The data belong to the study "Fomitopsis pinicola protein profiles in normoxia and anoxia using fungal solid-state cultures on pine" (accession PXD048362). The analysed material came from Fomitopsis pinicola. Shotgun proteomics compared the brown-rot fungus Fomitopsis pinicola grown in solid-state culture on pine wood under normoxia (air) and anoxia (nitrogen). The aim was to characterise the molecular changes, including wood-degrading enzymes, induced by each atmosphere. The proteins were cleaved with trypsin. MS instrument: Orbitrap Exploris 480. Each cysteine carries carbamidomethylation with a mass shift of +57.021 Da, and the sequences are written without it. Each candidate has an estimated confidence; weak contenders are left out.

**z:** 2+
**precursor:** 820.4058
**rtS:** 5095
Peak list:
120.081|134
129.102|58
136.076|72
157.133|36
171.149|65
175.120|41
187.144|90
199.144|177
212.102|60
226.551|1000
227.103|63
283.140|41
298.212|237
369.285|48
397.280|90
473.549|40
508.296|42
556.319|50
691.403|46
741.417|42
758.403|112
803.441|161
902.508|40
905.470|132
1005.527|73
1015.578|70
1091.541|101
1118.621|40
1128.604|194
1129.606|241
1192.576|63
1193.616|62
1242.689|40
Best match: AAFSATWFAMNPAVR
P(correct): 0.90
Modified residues: none | Elemental formula: C76H110N20O19S | Monoisotopic mass: 1638.7977 Da | Mass error: -0.4 ppm | Matched intensity: 17% | Bond coverage: 6 of 14 | From protein: Aldehyde dehydrogenase (FOMPIDRAFT_1055749, S8F429) | Location: 95-109 | Precursor neutral mass: 1638.797 Da
Peak assignments: immonium F (120.081), y8 (905.470), y7 (758.403), y9 (1091.541), y10 (1192.576), y5 (556.319), y1 (175.120)